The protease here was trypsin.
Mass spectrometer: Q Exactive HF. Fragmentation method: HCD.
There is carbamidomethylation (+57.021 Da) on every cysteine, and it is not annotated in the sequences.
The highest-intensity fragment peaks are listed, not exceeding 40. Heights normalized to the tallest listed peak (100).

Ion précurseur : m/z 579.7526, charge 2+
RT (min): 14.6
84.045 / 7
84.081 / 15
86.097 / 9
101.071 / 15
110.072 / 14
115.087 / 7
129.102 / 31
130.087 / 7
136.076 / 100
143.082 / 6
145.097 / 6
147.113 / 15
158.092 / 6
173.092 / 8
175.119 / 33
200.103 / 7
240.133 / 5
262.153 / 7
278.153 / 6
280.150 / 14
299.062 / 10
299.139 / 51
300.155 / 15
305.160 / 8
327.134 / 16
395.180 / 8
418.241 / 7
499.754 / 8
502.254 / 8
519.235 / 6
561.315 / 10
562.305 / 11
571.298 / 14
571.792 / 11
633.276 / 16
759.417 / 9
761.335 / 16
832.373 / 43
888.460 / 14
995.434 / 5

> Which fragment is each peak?
immonium Y at 136.076; a2 at 299.139; y7 at 832.373; y1 at 175.119; y6 at 761.335; b2 at 327.134; y5 at 633.276; immonium Q at 101.071; int(AQ) at 200.103; immonium Q-NH3 at 84.045; y1-NH3 at 158.092; y4 at 519.235; y8 at 995.434

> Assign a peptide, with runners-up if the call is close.
YYAQNCSPR - 99%